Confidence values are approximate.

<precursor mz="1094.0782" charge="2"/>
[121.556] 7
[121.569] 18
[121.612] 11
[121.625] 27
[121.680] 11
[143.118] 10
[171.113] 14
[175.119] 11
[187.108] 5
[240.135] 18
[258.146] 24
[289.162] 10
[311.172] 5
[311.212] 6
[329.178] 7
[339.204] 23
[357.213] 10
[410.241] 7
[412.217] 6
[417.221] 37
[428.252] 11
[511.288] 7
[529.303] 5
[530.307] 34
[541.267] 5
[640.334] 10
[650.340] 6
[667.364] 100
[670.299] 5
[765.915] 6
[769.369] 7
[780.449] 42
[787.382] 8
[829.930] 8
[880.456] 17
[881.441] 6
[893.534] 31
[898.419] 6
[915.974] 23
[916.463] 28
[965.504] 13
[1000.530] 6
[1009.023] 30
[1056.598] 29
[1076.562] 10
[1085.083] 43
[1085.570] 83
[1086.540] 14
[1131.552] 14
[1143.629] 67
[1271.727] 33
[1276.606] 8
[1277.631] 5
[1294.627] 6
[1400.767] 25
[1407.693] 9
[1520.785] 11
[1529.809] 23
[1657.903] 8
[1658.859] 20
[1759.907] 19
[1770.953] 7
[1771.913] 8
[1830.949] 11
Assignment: AVSVATEEEKSYLIHIQNR (0.99)
PTMs: none
Monoisotopic mass: 2186.1331 Da
Explained intensity: 78%
From protein: Gamma-glutamyl:cysteine ligase YbdK (ATP-grasp superfamily) (MMP0437, Q6M035)
Location: 311-329
Organism: Methanococcus maripaludis
Precursor neutral mass: 2186.142 Da
Residues whose order the peaks leave open: A1-V2
Peak identities:
y5+	667.364
precursor-NH3++	1085.570
y9+	1143.629
y6+	780.449
y3+	417.221
y4+	530.307
y10+	1271.727
y7+	893.534
y17++	1009.023
y8+	1056.598
y11+	1400.767
b3+	258.146
y15++	915.974
b4-H2O+	339.204
y12+	1529.809
y13+	1658.859
y14+	1759.907
b3-H2O+	240.135
y14++	880.456
b11+	1131.552
b2+	171.113
y16++	965.504
y1+	175.119
b14+	1520.785
y15+	1830.949
b5+	428.252
b4+	357.213
y2+	289.162
b7-H2O+	640.334
a2+	143.118
b13+	1407.693
b12-H2O+	1276.606
b8+	787.382
y13++	829.930
b6-H2O+	511.288
b5-H2O+	410.241
b8-H2O+	769.369
y5-NH3+	650.340
b12+	1294.627
b9-H2O+	898.419
b6+	529.303
internal VS	187.108

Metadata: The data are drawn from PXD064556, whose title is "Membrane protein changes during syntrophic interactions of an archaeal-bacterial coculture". Species listed for the study: Nitratidesulfovibrio vulgaris str. Hildenborough and Methanococcus maripaludis S2. Sample details: treatment: monoculture; material: whole cells; medium: CCMA medium, anaerobic, 37 °C; time: stationary phase. Enzyme: trypsin. The spectra come from Orbitrap Exploris 480, and fragmentation was by HCD.